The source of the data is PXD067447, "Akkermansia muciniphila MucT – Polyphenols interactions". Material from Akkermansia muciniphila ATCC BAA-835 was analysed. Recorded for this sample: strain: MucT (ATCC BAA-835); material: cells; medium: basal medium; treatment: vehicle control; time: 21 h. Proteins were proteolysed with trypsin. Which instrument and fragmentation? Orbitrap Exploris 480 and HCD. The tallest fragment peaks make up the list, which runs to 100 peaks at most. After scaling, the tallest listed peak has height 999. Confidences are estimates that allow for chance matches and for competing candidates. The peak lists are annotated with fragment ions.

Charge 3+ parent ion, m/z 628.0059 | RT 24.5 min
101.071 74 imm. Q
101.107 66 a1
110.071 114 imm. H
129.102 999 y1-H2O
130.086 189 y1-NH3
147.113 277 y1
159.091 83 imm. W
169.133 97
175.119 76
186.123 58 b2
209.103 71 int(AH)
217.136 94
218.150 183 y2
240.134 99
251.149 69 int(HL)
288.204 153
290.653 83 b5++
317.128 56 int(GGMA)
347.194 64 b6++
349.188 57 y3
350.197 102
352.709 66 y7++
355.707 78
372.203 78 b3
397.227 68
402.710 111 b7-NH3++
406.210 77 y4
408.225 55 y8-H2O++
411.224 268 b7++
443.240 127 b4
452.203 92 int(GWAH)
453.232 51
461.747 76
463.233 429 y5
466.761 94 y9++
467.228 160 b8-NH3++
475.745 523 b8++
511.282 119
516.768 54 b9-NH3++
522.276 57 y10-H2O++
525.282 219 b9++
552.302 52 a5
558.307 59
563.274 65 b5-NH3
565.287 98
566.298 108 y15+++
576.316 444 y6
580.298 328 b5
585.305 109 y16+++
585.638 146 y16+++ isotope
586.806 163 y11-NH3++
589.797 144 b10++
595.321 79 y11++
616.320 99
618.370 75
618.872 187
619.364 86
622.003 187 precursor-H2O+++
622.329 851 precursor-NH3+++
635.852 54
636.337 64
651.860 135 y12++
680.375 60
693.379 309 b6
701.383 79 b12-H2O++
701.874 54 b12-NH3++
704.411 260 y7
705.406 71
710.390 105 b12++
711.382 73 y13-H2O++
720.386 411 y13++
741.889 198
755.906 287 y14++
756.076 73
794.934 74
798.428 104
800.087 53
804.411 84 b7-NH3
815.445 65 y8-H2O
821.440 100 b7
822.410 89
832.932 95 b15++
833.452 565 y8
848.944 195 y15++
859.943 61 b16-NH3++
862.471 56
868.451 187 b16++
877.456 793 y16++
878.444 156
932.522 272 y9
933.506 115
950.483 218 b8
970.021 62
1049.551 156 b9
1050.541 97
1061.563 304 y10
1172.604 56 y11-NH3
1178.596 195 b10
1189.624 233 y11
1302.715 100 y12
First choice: KGWAHLQEVEKLGGMAK [almost certain]
Modified residues: none | Elemental formula: C84H136N24O23S | Theoretical neutral mass: 1880.9931 Da | Mass error: +1.5 ppm | Explained intensity: 81% | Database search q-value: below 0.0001 | Source protein: methylmalonyl-CoA mutase (Amuc_1983, B2UNS8) | Taxon: Akkermansia muciniphila | Stretches of unproven order: none